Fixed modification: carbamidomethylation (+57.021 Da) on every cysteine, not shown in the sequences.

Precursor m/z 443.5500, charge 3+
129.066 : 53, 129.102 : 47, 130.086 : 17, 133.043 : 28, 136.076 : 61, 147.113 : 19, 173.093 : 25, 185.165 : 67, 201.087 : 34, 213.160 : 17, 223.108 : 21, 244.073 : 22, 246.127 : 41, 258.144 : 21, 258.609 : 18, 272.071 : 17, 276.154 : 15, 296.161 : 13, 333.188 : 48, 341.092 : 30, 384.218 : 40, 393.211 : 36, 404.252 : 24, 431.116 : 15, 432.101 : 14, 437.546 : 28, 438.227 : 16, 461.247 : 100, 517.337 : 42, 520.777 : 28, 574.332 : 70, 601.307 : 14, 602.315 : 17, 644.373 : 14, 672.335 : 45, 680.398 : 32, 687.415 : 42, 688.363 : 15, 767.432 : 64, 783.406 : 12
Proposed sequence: QCCISYLKEK
Conf.: firm
Modified residues: only the fixed ones
Error: +1.3 ppm
Matched intensity: 40%
Backbone bonds with an ion: 7 of 9
Source protein: Fibulin-2 (Fbln2, P37889)
Order not shown by the fragments: Q1-C2, C3-I4
Ions assigned: 767.432 -> y6; 136.076 -> imm(Y); 129.102 -> y1-H2O; 517.337 -> y4; 384.218 -> y6(2+); 680.398 -> y5; 437.546 -> precursor-H2O(3+); 133.043 -> imm(C(cam)); 520.777 -> y8(2+); 404.252 -> y3; 258.144 -> y2-H2O; 147.113 -> y1; 130.086 -> y1-NH3; 272.071 -> b2-NH3; 276.154 -> y2; 431.116 -> b3-H2O; 432.101 -> b3-NH3
Further peaks fit a co-eluting peptide: EALLQASR, 2+, precursor 444.25. Ions: 201.087 -> b2; 333.188 -> y3; 461.247 -> y4; 574.332 -> y5; 687.415 -> y6

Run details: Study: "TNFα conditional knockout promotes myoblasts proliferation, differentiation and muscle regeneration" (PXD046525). Sample: Mus musculus. Sample details: material: primary myoblasts; genotype: floxed control (Tnf flox); time: 2 days differentiation; extract: nuclear protein fraction. Proteins were cut into peptides with trypsin. Fragmentation was carried out by HCD, with Orbitrap Exploris 480 as the instrument.